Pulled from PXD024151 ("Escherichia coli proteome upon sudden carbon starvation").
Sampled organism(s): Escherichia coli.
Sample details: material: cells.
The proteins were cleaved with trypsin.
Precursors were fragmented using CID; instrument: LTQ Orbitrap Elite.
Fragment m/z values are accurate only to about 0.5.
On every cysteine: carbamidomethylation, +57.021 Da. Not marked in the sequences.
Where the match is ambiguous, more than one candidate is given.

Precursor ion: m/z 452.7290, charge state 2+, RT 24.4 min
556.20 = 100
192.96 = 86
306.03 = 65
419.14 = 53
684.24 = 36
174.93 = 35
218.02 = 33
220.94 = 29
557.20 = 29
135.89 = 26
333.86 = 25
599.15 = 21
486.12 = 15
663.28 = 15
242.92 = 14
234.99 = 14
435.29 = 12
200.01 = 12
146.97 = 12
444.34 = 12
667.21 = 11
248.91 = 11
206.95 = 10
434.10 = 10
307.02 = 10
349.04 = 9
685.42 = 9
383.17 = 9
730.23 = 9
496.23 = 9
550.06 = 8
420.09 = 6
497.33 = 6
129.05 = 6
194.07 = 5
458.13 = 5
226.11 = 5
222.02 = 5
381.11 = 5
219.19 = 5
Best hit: GYQHIMR
Match confidence: secure
PTMs: none; Formula: C39H61N13O10S; Calculated mass: 903.4385 Da; Error: +5.5 ppm; Share of listed intensity explained: 69%; Bond coverage: 5 of 6; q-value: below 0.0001; Precursor neutral mass: 903.443 Da
Fragment annotation:
  135.89 imm Y
  174.93 y1
  192.96 a2
  220.94 b2
  306.03 y2
  349.04 b3
  419.14 y3
  420.09 y3 13C
  458.13 a4
  486.12 b4
  556.20 y4
  557.20 y4 13C
  599.15 b5
  667.21 y5-NH3
  684.24 y5
  685.42 y5 13C
  730.23 b6